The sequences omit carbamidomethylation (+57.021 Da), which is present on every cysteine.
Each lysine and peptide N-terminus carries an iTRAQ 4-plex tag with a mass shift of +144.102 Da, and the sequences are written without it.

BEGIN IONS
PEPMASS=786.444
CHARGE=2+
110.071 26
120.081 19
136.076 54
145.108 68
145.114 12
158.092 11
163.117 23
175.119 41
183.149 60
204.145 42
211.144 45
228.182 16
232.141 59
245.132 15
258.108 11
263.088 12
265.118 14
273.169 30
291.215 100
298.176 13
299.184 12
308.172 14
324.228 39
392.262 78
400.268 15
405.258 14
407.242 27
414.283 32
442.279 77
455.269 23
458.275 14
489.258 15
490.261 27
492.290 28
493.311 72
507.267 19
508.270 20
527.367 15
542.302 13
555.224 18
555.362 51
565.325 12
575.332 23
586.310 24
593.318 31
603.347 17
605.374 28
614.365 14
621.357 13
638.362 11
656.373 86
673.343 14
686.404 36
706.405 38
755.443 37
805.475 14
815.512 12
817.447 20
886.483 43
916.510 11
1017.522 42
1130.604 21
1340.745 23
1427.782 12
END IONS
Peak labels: 136.08 = immonium Y, 145.11 = tag ion, 183.15 = internal PI-CO, 204.15 = a1, 211.14 = internal PI, 232.14 = b1, 245.13 = internal LM, 263.09 = internal MM, 265.12 = internal YT, 291.22 = y1, 324.23 = internal PIL, 392.26 = y2, 414.28 = a3, 442.28 = b3, 455.27 = internal PILM, 489.26 = internal ILMM, 493.31 = y3, 527.37 = a4, 555.36 = b4, 586.31 = internal PILMM, 638.36 = y4-H2O, 656.37 = y4, 686.40 = b5, 755.44 = y5, 817.45 = b6, 886.48 = y6, 916.51 = b7, 1017.52 = y7, 1130.60 = y8, 1340.75 = y10
Top candidate: SPILMMVYTTK (0.99)
Calculated mass: 1570.8706 Da | Share of listed intensity explained: 65% | Backbone bonds with an ion: 9 of 10 | Observed mass: 1570.873 Da | Order taken from the database: P2-I3

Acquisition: Organism of origin: Mus musculus. Conditions of this sample: material: sperm; itraq mix: Cmtm4 knockout and wild type. Digested with trypsin. Run on Q Exactive.